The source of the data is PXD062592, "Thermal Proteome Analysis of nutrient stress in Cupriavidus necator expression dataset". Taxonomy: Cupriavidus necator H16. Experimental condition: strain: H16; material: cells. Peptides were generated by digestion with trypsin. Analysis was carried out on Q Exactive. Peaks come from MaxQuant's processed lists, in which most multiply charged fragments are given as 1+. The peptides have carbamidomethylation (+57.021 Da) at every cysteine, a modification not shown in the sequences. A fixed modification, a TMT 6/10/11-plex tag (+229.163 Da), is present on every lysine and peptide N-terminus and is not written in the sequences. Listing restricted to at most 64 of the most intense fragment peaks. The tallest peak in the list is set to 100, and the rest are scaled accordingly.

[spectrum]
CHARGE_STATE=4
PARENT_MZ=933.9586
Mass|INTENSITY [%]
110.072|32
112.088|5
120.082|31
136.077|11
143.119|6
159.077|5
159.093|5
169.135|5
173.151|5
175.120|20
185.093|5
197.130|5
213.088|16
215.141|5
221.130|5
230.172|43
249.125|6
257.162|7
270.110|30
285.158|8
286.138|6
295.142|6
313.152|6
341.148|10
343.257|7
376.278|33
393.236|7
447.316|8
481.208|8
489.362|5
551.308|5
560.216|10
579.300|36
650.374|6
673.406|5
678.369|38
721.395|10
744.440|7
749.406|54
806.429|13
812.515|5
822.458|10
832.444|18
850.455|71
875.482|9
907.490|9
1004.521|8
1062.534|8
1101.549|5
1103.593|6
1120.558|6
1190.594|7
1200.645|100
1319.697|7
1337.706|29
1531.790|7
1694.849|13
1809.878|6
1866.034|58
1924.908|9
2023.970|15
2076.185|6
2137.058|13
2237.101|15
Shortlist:
  YGEVATPDGAGTFTLVDDYGHHPVEMAATLAAAR, very strong
Modified residues: only the fixed ones; Bond coverage: 21 of 33; From protein: UDP-N-acetylmuramate--L-alanine ligase (murC, Q0K6M5); Protein positions: 321-354; Stretches of unproven order: G2-E3, P7-D8, G9-A10, G11-T14, G20-H21, A28-A33
Assigned peaks: imm(H) (110.072), imm(R-NH3) (112.088), imm(F) (120.082), imm(Y) (136.077), GT internal (159.077), PV-CO internal (169.135), y1 (175.120), PD-CO internal (185.093), PV internal (197.130), PD internal (213.088), TL internal (215.141), TF-CO internal (221.130), intact tag (230.172), TF internal (249.125), PDG internal (270.110), PDGA internal (341.148), b1 (393.236), a3 (551.308), b3 (579.300), a4 (650.374), y7 (673.406), b4 (678.369), y8 (744.440), b5 (749.406), a6 (822.458), b6-H2O (832.444), b6 (850.455), y9 (875.482), y10 (1004.521), b8 (1062.534), b9-H2O (1101.549), y11 (1103.593), b10 (1190.594), y12 (1200.645), y13-H2O (1319.697), y13 (1337.706), y15 (1531.790), y16 (1694.849), y17 (1809.878), y18 (1924.908), y19 (2023.970), y20 (2137.058)